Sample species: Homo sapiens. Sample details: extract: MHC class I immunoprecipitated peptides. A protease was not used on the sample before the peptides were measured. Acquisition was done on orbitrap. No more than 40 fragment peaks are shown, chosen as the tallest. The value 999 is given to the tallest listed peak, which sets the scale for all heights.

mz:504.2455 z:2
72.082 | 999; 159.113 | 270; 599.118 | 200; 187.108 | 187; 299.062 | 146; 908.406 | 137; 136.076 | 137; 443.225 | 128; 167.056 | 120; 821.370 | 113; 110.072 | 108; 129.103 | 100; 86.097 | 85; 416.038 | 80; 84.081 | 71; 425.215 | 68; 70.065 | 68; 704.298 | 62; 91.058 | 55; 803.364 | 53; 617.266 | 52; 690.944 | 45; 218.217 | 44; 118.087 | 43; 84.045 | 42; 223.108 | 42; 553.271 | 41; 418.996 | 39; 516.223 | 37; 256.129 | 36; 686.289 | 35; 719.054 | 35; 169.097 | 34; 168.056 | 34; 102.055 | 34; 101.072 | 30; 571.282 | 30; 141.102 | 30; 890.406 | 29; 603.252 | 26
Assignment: VSSYQHTSV 99%
Modified residues: none
Calculated monoisotopic mass: 1006.4720 Da
Error: +4.4 ppm
Bond coverage: 6 of 8
From protein: Exportin-T (XPOT, O43592)
Protein's organism: Homo sapiens
Order not shown by the fragments: S3-Y4, H6-T7
Fragment ions: imm V = 72.082, imm Q-NH3 = 84.045, imm Q = 101.072, imm H = 110.072, y1 = 118.087, imm Y = 136.076, a2 = 159.113, b2-H2O = 169.097, b2 = 187.108, b3-H2O = 256.129, y4-H2O = 425.215, y4 = 443.225, int. SYQH = 516.223, y5-H2O = 553.271, y5 = 571.282, b7 = 803.364, y7 = 821.370, b8 = 890.406, y8 = 908.406